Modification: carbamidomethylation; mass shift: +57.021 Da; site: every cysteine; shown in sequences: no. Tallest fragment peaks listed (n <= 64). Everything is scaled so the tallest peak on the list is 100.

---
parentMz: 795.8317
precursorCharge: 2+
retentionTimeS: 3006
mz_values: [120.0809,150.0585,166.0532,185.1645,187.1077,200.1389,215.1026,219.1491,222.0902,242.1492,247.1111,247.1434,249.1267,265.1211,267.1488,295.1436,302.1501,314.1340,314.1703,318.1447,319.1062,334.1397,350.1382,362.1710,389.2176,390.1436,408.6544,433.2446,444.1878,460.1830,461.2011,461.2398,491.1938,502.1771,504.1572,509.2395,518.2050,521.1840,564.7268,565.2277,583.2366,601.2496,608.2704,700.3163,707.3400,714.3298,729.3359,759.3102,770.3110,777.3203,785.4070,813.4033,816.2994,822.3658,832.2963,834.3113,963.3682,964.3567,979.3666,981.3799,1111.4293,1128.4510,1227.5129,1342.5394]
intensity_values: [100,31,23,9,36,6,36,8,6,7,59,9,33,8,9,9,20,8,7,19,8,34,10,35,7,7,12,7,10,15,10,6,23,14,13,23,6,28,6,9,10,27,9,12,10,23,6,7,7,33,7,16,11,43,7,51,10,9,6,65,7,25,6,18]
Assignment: M(ox)AMGNPSEFFVDVM
Conf.: weak, 45%
Close rivals: MAM(ox)GNPSEFFVDVM [weak, 45%]
The peaks do not settle the modification site.
Fragment matches under the best match:
  120.0809 imm(F)
  981.3799 b9
  834.3113 b8
  362.1710 internal FVD
  249.1267 y2
  150.0585 y1
  521.1840 b5
  1128.4510 b10
  509.2395 internal FFVD
  1342.5394 b12
  504.1572 b5-17
  816.2994 b8-18
  461.2011 internal PSEF
  707.3400 internal PSEFFV
  963.3682 b9-18
  964.3567 b9-17
  608.2704 internal PSEFF
  314.1340 internal PSE
  314.1703 internal VDV
  1111.4293 b10-17
  770.3110 b8-64
  461.2398 internal FVDV
  1227.5129 b11

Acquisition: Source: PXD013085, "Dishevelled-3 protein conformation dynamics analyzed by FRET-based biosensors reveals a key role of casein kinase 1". Source organism: Homo sapiens. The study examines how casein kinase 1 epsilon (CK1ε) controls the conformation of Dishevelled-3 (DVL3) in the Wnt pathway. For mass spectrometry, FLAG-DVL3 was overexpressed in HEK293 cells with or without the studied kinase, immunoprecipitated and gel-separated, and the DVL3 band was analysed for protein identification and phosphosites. The digesting enzyme was trypsin. Fragmentation used: HCD.